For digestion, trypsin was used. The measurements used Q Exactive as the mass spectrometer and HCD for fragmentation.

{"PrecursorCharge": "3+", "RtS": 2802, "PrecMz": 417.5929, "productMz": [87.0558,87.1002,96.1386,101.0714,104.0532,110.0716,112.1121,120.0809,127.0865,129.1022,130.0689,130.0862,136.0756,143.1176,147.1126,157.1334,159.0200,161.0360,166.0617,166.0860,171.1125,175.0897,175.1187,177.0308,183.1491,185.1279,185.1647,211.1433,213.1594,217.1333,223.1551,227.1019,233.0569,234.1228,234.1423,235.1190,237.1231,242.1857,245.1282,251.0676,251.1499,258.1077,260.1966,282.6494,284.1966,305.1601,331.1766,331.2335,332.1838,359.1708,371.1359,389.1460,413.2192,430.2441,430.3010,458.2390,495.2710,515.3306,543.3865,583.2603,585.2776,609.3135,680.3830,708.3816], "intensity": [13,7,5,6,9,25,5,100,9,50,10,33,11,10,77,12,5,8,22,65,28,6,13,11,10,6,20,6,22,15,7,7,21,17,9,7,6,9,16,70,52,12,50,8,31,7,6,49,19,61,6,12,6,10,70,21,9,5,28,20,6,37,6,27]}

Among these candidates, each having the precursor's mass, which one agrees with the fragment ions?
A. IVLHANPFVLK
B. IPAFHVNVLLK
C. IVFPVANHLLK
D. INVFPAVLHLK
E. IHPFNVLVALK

E (IHPFNVLVALK). Compare the matched b and y ions: 3 for A, 3 for B, 3 for C, 2 for D and 10 for E.

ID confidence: high, 99%
Marked peaks:
N immonium: 87.0558
H immonium: 110.0716
F immonium: 120.0809
y1-H2O: 129.1022
y1-NH3: 130.0862
int(VA-CO): 143.1176
y1: 147.1126
int(AL-CO): 157.1334
int(VA): 171.1125
int(AL): 185.1279
int(VL-CO): 185.1647
int(VL): 213.1594
int(PF-CO): 217.1333
a2: 223.1551
int(HP): 235.1190
y2-H2O: 242.1857
int(PF): 245.1282
b2: 251.1499
y2: 260.1966
int(LVA): 284.1966
b5^2+: 305.1601
y3: 331.2335
int(PFN): 359.1708
y4: 430.3010
int(PFNV): 458.2390
b4: 495.2710
y5: 543.3865
b5: 609.3135
a6: 680.3830
b6: 708.3816